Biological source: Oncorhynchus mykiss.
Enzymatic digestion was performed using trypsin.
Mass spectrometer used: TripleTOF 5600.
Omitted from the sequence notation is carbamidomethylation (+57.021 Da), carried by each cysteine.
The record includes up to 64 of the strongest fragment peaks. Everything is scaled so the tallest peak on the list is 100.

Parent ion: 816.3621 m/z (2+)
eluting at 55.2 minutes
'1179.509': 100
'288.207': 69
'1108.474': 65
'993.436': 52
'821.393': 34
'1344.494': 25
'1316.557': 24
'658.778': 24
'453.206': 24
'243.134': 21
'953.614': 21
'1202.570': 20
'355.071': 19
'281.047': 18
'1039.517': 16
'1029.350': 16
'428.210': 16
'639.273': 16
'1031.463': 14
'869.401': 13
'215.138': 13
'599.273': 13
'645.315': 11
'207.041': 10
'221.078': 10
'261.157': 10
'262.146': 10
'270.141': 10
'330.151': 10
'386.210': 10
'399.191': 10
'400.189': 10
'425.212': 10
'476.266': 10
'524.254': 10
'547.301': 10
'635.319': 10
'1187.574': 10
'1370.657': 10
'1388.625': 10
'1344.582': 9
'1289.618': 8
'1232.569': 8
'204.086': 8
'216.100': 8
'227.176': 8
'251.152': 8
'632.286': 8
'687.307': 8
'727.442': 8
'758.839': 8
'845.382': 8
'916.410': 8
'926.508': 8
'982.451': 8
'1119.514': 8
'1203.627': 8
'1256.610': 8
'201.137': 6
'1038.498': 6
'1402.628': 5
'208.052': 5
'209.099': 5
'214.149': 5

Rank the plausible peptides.
  DSLHADGDWTMDIR, secure

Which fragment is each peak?
288.207 -> y2 | 386.210 -> y3-NH3 | 425.212 -> a4 | 453.206 -> b4 | 524.254 -> b5 | 635.319 -> y5 | 639.273 -> b6 | 658.778 -> y11^2 | 758.839 -> y13^2 | 821.393 -> y6 | 993.436 -> y8 | 1108.474 -> y9 | 1179.509 -> y10 | 1316.557 -> y11 | 1344.494 -> b12

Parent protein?
Profilin (LOC110529807, A0A060Y6S3), residues 75 to 88.

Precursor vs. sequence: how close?
The m/z should be 816.3596 in theory, so the error is +3.1 ppm.

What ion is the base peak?
The identity of the m/z 1179.509 peak is y10: the last 10 residues (ADGDWTMDIR), charge 1+.

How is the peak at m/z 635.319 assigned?
The peak at m/z 635.319 is assigned to y5, which represents the last 5 residues (TMDIR), charge 1+.